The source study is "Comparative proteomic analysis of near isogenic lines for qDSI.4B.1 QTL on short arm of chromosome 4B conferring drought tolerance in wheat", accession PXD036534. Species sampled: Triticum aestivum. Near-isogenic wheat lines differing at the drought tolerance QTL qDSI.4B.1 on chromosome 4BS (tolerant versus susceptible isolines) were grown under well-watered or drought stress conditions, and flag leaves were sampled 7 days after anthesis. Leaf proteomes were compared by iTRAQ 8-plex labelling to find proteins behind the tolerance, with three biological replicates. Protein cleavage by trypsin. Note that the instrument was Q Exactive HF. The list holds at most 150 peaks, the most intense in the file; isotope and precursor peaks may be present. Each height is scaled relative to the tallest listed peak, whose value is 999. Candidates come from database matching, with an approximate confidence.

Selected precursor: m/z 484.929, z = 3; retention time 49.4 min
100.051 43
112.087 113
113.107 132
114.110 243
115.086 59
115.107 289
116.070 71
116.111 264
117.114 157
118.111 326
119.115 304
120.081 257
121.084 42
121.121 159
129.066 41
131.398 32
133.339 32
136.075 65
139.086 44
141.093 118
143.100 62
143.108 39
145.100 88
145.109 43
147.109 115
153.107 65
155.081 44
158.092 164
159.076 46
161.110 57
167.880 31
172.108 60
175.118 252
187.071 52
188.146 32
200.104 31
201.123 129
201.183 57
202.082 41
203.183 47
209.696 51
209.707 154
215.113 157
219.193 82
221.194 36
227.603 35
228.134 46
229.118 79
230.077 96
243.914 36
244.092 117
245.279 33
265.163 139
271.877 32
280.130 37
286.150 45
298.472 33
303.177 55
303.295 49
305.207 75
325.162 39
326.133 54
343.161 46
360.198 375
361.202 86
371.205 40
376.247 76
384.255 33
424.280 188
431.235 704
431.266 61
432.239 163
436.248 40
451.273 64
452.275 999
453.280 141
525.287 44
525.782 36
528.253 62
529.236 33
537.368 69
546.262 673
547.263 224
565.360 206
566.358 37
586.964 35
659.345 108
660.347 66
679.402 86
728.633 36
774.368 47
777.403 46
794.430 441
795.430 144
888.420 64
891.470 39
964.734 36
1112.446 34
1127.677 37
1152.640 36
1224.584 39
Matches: {"[iTRAQ8plex]-FINDLDAGAGR": 0.99}
Chemical formula: C56[13C]7H101N18[15N]O20 | Neutral mass: 1451.765 Da | Cleavage: one end was not made by the enzyme | Order not fixed by the main ion series: A9-G10
Peak identities:
112.087 imm R-NH3
113.107 reporter
114.110 reporter
115.107 reporter
116.111 reporter
117.114 reporter
118.111 reporter
119.115 reporter
121.121 reporter
129.066 int AG
158.092 y1-NH3+
159.076 int DA-CO
175.118 y1+
187.071 int DA
200.104 int AGA
201.123 int DL-CO
202.082 int ND-CO
215.113 y2-NH3+
228.134 int IN
229.118 int DL
230.077 int ND
244.092 int DAG
286.150 y3-NH3+
303.177 y3+
343.161 int IND
360.198 y4+
361.202 y4+ 13C
424.280 a1+
431.235 y5+
432.239 y5+ 13C
452.275 b1+
453.280 b1+ 13C
528.253 y6-H2O+
529.236 y6-NH3+
537.368 a2+
546.262 y6+
547.263 y6+ 13C
565.360 b2+
566.358 b2+ 13C
659.345 y7+
660.347 y7+ 13C
679.402 b3+
774.368 y8+
777.403 b4-NH3+
794.430 b4+
795.430 b4+ 13C
888.420 y9+